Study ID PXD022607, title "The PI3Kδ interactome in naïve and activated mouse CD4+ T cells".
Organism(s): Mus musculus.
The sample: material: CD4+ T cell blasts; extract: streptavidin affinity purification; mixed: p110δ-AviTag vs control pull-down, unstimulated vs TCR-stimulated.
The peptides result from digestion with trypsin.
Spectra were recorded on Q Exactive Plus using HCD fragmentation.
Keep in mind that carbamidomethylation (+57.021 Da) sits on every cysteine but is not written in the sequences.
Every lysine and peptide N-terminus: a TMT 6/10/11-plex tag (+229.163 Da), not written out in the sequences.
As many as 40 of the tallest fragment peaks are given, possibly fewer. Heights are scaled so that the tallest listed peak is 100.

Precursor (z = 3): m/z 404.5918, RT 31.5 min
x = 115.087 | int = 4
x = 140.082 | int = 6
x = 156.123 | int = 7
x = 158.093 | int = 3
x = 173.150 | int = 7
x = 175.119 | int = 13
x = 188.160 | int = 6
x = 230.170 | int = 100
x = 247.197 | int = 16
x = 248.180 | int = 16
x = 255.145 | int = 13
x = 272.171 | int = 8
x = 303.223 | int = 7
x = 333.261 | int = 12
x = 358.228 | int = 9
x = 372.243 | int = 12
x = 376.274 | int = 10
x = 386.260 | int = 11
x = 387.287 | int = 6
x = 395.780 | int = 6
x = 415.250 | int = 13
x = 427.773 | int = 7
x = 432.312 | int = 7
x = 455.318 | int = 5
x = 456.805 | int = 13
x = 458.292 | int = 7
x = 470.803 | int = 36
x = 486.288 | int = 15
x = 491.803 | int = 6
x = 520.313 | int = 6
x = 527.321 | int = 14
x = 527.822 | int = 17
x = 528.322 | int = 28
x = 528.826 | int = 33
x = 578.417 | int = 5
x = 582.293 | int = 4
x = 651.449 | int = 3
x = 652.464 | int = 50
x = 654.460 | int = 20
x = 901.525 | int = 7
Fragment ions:
- 175.119: y1
- 272.171: y2
- 427.773: y6^2
- 358.228: b1
- 415.250: b2
- 486.288: b3
- 470.803: b5^2
- 158.093: y1-NH3
- 255.145: y2-NH3
- 458.292: a3
- 230.170: cleaved tag
Call: QGAPKPR
P(correct): 99%
Next best: nothing close
Molecular formula: C48[13C]8H96N14[15N]2O13
Precursor mass error: -1.3 ppm
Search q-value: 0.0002
Source protein: Pre-mRNA-splicing factor SYF1 (Xab2, Q9DCD2)
Position in protein: 46-52
Order not shown by the fragments: P4-K5